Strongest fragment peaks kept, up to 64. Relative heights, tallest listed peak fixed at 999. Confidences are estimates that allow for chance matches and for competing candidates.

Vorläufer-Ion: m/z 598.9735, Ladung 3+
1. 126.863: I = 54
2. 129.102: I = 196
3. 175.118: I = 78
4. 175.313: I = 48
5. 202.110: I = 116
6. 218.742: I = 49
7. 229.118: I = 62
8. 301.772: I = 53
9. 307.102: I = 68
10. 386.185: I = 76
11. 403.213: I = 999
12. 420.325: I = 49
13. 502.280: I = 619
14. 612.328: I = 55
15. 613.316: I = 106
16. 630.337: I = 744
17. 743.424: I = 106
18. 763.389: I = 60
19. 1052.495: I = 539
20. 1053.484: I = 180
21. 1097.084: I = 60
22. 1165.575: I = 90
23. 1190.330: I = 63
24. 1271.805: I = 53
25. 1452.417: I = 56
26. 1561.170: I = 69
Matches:
* KVYVEGSSSDIQVPMR (confidence 0.90)
Molecular formula: C77H127N21O26S
Explained intensity: 77%
From protein: Phosphomethylpyrimidine synthase (thiC, P45740)
Protein positions: 22-37
Order taken from the database: K1-S7, S8-D10, P14-M15
Fragment annotation: 403.21 y3, 630.34 y5, 502.28 y4, 1052.50 b10, 202.11 y3^2+, 613.32 y5-NH3, 743.42 y6, 1165.58 b11, 175.12 y1, 386.19 y3-NH3, 229.12 int(VE), 763.39 b7

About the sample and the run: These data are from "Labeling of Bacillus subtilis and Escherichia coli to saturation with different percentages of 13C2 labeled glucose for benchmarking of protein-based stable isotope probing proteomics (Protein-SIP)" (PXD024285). Organisms in this study: Escherichia coli and Bacillus subtilis subsp. subtilis 6051-HGW. Cell pellets lysed in SDS/DTT buffer at 95 °C, FASP tryptic digestion; 400-800 ng peptides on C18 precolumn and 50 cm PepMap C18 column, 140 min gradient, Q Exactive Plus, MS1 resolution 70,000, data-dependent MS/MS. Sample conditions: strain: ATCC 6051; material: cells; medium: Bacillus minimal medium with glucose; treatment: glucose-2-13C labeling; dose: 0% 13C2 glucose (natural abundance). The protease here was trypsin. Which instrument and fragmentation? Q Exactive Plus and HCD.